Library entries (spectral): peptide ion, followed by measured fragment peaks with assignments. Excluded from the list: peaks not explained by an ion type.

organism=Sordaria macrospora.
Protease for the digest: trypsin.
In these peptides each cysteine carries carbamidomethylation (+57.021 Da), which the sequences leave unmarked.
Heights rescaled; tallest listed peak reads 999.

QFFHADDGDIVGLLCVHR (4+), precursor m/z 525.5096
<peaks>
* 171.113	42 [int(GL)]
* 175.119	215 [y1]
* 258.126	30 [b2-H2O]
* 270.182	52 [int(IVG)]
* 288.082	33 [int(DDG)]
* 295.152	34 [y2-NH3]
* 312.177	150 [y2]
* 411.246	252 [y3]
* 542.250	80 [b4-H2O]
* 543.233	158 [b4-NH3]
* 554.250	34 [y4-NH3]
* 571.277	999 [y4]
* 614.270	62 [b5-NH3]
* 684.362	848 [y5]
* 728.321	41 [b6-H2O]
* 729.296	109 [b6-NH3]
* 797.447	147 [y6]
* 837.443	45 [y7-NH3]
* 844.328	114 [b7-NH3]
* 854.465	887 [y7]
* 901.346	77 [b8-NH3]
* 953.533	212 [y8]
* 1015.392	780 [b9-H2O]
* 1016.379	868 [b9-NH3]
* 1033.402	207 [b9]
* 1128.467	40 [b10-H2O]
* 1129.462	203 [b10-NH3]
* 1146.474	81 [b10]
* 1285.540	37 [b12-NH3]
</peaks>
Confidence in the match: 0.99

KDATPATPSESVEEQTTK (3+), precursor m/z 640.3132
<peaks>
* 157.097	101 [int(PS-CO)]
* 167.081	85 [int(PS-H2O)]
* 169.097	61 [int(PA)]
* 185.092	150 [int(PS)]
* 248.161	109 [y2]
* 270.144	155 [int(ATP)]
* 296.123	190 [int(PSE-H2O)]
* 314.135	82 [int(PSE)]
* 349.207	145 [y3]
* 398.198	198 [b4-H2O]
* 401.167	60 [int(PSES)]
* 416.214	215 [b4]
* 460.243	53 [y4-NH3]
* 477.264	150 [y4]
* 566.297	84 [b6-H2O]
* 584.305	357 [b6]
* 588.296	51 [y5-H2O]
* 606.311	289 [y5]
* 609.289	50 [y11-NH3++]
* 667.340	504 [b7-H2O]
* 685.351	762 [b7]
* 717.339	150 [y6-H2O]
* 735.351	999 [y6]
* 834.417	429 [y7]
* 921.451	582 [y8]
* 998.485	52 [b10]
* 1032.472	83 [y9-H2O]
* 1050.486	302 [y9]
* 1067.503	177 [b11-H2O]
* 1068.492	177 [b11-NH3]
* 1085.506	60 [b11]
* 1137.514	142 [y10]
* 1234.566	457 [y11]
</peaks>
Confidence in the match: 0.99